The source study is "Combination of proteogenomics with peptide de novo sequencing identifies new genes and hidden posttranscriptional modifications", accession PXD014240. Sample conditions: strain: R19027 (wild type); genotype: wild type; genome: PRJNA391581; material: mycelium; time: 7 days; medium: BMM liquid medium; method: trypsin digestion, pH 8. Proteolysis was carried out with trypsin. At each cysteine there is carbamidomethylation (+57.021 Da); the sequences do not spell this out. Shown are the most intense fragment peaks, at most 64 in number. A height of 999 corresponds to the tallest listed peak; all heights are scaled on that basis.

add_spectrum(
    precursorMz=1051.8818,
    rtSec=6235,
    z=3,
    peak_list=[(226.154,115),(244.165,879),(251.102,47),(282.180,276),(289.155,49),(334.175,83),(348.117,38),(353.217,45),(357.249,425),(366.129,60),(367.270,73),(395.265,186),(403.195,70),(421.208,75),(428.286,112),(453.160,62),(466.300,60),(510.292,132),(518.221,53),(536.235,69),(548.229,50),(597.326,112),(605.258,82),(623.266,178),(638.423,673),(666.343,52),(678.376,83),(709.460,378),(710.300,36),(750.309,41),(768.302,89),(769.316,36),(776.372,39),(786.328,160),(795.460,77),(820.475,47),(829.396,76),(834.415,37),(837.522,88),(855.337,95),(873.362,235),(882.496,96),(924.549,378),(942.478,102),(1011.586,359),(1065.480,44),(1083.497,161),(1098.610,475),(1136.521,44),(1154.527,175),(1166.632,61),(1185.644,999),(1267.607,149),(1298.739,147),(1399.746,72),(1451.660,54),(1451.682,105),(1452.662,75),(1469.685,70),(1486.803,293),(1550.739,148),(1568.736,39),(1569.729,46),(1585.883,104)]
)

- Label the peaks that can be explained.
  y12 = 1185.644 | y2 = 244.165 | y6 = 638.423 | y11 = 1098.610 | y3 = 357.249 | y7 = 709.460 | y9 = 924.549 | y10 = 1011.586 | y15 = 1486.803 | internal-PIA = 282.180 | b8 = 873.362 | internal-PIAL = 395.265 | b6 = 623.266 | b11 = 1154.527 | b10 = 1083.497 | b7 = 786.328 | b12 = 1267.607 | b15-H2O = 1550.739 | y13 = 1298.739 | internal-PIALD = 510.292 | y2-H2O = 226.154 | y4 = 428.286 | internal-PIALDS = 597.326 | y16 = 1585.883 | y8 = 837.522 | b3 = 334.175 | b6-H2O = 605.258 | b14-H2O isotope = 1452.662 | b4 = 421.208 | b14 = 1469.685 | b4-H2O = 403.195 | b5 = 536.235 | internal-YSDS = 453.160 | internal-YSD = 366.129 | b14-H2O = 1451.660 | b5-H2O = 518.221 | internal-YS = 251.102 | b15 isotope = 1569.729 | internal-APLA = 353.217 | b11-H2O = 1136.521 | b10-H2O = 1065.480 | b15 = 1568.736 | internal-YSD-H2O = 348.117

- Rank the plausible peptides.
  AVYSDSYSPIALDSVVSTLSSSSQAPLALPK, 99%

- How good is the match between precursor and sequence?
  Compared with the calculated m/z (1051.8782), the error amounts to +3.4 ppm.

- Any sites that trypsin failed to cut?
  Missed cleavages: none.

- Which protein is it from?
  Homoserine dehydrogenase (SMACR_06351, A0A8S8ZYU5), residues 49 to 79.

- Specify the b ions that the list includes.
  b3, b4, b5, b6, b7, b8, b10, b11, b12, b14 and b15.